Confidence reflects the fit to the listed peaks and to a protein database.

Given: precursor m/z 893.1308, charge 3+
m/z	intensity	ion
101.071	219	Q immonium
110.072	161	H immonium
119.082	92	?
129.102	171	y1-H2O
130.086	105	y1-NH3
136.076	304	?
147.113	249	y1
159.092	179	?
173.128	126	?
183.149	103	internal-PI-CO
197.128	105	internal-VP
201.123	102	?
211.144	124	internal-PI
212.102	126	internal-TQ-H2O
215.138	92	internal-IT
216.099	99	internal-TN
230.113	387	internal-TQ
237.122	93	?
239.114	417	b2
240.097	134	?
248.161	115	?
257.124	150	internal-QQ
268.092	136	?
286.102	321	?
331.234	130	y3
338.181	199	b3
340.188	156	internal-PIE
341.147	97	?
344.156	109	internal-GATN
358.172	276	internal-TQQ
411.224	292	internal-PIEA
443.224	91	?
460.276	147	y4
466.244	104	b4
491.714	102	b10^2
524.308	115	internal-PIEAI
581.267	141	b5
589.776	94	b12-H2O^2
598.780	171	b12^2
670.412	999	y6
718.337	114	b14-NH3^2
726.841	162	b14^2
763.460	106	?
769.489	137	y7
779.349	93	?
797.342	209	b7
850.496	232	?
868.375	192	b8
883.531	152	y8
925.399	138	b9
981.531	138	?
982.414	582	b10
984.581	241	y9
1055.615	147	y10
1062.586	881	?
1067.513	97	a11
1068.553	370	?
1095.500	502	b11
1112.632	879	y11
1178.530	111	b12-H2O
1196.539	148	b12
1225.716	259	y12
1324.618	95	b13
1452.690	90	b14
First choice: THVQDSEAGGITQQIGATNVPIEAIK (confident, 99%)
Modifications: none
Monoisotopic mass: 2676.3719 Da
Precursor error: -0.5 ppm
Bond coverage: 21 of 25
Residues whose order the peaks leave open: T1-H2, S6-E7, P21-I22, A24-I25

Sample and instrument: The biological source of the sample is Drosophila melanogaster. The proteins were cleaved with trypsin. How were the spectra acquired? On Q Exactive, using HCD.